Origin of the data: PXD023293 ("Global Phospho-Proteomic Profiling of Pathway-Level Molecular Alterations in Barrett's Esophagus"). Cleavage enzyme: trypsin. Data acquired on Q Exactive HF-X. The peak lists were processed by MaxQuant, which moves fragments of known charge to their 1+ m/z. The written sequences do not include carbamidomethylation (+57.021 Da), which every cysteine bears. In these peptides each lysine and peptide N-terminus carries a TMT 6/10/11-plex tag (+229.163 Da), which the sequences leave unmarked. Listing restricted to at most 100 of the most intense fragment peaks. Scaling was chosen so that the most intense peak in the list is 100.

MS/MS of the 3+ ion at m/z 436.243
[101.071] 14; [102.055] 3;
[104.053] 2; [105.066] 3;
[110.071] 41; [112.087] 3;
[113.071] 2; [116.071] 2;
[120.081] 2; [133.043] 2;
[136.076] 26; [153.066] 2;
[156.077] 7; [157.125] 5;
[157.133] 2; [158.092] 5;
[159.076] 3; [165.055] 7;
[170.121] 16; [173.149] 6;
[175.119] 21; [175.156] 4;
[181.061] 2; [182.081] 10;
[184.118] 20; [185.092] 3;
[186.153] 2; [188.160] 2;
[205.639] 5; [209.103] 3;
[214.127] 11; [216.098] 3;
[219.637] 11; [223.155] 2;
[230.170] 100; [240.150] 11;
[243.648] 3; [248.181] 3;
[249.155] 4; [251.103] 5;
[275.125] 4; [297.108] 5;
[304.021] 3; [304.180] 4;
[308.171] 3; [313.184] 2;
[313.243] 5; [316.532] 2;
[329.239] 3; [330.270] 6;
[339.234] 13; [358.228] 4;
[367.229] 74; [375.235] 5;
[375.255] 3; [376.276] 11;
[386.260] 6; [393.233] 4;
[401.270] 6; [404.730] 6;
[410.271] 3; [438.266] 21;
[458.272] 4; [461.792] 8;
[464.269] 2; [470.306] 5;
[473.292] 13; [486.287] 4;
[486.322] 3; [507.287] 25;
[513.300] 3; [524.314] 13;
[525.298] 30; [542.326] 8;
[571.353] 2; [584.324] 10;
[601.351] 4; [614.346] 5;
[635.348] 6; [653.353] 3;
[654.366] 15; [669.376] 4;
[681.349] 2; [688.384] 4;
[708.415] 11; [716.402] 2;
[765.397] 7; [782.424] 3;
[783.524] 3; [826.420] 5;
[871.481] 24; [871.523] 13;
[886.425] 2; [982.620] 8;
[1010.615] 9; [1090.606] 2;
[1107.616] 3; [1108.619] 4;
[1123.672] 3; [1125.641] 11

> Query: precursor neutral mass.
It comes to 1305.707 Da, via (m/z − 1.00728) × 3.

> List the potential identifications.
HASQKDY [high]

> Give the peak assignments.
101.071 → imm. Q
110.071 → imm. H
136.076 → imm. Y
182.081 → y1
184.118 → b1++
219.637 → b2++
230.170 → tag ion
297.108 → y2
339.234 → a1
367.229 → b1
410.271 → a2
438.266 → b2
507.287 → b3-H2O
525.298 → b3
601.351 → internal QKD
635.348 → b4-H2O
653.353 → b4
654.366 → y3
688.384 → internal SQKD
765.397 → y4-NH3
782.424 → y4
982.620 → a5
1010.615 → b5
1108.619 → b6-NH3
1125.641 → b6

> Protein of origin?
Src substrate cortactin (CTTN, Q14247), residues 148 to 154.

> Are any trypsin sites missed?
1 skipped, after K5.

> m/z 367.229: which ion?
The peak at m/z 367.229 comes from b1, that is, the first residue (H), charge 1+.

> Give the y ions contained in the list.
y1, y2, y3 and y4.